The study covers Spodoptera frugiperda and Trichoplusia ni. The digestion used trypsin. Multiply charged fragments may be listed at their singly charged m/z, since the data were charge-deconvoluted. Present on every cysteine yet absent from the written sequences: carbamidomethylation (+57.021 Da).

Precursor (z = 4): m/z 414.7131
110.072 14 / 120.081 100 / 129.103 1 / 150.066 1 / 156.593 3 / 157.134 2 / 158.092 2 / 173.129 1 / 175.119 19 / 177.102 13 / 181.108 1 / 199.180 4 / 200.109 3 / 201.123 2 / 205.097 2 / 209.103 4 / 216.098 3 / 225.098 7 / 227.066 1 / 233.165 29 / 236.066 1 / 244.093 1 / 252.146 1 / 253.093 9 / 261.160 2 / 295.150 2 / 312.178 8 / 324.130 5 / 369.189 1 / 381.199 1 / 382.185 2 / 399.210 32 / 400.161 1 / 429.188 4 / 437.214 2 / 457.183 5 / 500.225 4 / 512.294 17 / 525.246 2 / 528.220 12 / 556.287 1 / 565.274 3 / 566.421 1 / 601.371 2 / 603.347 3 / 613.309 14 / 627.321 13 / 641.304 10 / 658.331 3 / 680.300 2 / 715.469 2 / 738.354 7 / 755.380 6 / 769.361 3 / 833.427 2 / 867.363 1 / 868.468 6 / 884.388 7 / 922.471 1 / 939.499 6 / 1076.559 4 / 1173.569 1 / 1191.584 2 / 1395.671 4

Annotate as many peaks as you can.
ion	m/z
y1	175.119
y2	312.178
y2 2+	156.593
y3	399.210
y3 2+	200.109
y4	512.294
y5	627.321
y6	755.380
y7	868.468
y8	939.499
y9	1076.559
y10	1191.584
y12	1395.671
b2	261.160
y1-NH3	158.092
y2-NH3	295.150
y3-H2O	381.199
y3-NH3	382.185
y6-NH3	738.354
y6-H2O 2+	369.189
y8-NH3	922.471
y10-H2O	1173.569
a2	233.165
internal LS-CO	173.129
internal GF-CO	177.102
internal HA-CO	181.108
internal LS	201.123
internal GF	205.097
internal HA	209.103
internal QD-CO	216.098
internal SH	225.098
internal QD	244.093
internal DH	253.093
internal DHA	324.130
internal FDH	400.161
internal DHAL	437.214
internal GFDH	457.183
imm(H)	110.072
imm(F)	120.081

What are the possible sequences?
* FIGFDHALQDLSHR - 0.99